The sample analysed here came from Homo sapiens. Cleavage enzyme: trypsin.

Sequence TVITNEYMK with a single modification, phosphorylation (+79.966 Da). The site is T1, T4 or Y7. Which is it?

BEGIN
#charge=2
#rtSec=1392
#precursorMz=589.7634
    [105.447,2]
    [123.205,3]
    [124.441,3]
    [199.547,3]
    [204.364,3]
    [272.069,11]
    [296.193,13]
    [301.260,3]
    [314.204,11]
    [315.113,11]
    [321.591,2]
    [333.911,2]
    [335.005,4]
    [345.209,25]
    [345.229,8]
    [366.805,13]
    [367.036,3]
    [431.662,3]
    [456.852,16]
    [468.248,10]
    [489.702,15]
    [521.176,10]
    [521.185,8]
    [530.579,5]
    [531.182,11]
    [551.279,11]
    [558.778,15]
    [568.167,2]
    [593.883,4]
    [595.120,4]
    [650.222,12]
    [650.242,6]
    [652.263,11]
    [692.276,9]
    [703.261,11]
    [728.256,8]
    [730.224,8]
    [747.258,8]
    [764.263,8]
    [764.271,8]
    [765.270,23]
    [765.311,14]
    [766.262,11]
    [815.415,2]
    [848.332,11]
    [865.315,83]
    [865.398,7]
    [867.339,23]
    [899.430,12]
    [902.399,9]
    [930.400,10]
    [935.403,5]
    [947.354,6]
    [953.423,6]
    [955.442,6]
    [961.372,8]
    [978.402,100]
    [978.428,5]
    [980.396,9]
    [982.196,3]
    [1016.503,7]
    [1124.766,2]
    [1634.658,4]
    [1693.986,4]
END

The site that agrees with y3+ at 521.185, y4+ at 650.222 and y5+ at 764.271 is Y7 and not T4. Checked against y7++ at 489.702, y6+ at 865.315 and y7+ at 978.402: Y7 fits, no fit for T1. The modification is placed on Y7, which gives TVITNEY(+79.97)MK.

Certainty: almost certain
Identified fragments:
296.193,b3-H2O+
314.204,b3+
489.702,y7++
521.185,y3+
650.222,y4+
764.271,y5+
865.315,y6+
961.372,y7-NH3+
978.402,y7+